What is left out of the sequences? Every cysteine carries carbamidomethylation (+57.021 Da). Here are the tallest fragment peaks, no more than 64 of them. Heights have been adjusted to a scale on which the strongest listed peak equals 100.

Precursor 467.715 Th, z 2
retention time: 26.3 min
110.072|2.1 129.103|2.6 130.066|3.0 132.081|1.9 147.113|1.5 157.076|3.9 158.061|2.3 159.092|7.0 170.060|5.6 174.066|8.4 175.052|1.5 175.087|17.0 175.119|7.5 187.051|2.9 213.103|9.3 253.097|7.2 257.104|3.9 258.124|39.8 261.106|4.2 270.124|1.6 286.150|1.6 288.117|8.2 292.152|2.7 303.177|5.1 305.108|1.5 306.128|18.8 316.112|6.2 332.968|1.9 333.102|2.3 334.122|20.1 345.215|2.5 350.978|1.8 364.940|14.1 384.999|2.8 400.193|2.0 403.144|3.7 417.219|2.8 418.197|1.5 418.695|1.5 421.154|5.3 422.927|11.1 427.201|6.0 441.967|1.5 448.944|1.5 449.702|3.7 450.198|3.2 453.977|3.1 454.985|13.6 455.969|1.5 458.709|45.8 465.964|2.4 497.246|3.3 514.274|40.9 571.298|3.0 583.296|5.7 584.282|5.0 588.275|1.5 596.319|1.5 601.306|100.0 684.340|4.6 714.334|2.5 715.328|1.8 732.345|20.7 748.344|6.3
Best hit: WM(ox)SPNQR
Certainty: 0.99
Modifications: oxidation on M2; Molecular formula: C39H59N13O12S; Matched intensity: 56%; Bond coverage: 6 of 6; Source protein: Ceramide kinase-like protein (CERKL, Q49MI3); Taxon: Homo sapiens; Observed mass: 933.415 Da
What each peak is:
601.31 → y5
458.71 → precursor-18(2+)
514.27 → y4
334.12 → b2
306.13 → a2
175.12 → y1
159.09 → imm. W
748.34 → y6
316.11 → b2-18
583.30 → y5-18
421.15 → b3
303.18 → y2
584.28 → y5-17
684.34 → y6-64
403.14 → b3-18
497.25 → y4-17
417.22 → y3
292.15 → y5-18(2+)
400.19 → y3-17
286.15 → y2-17
270.12 → b2-64

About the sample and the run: The analysed material came from Homo sapiens. Digestion protease: trypsin. Fragmentation was done with HCD.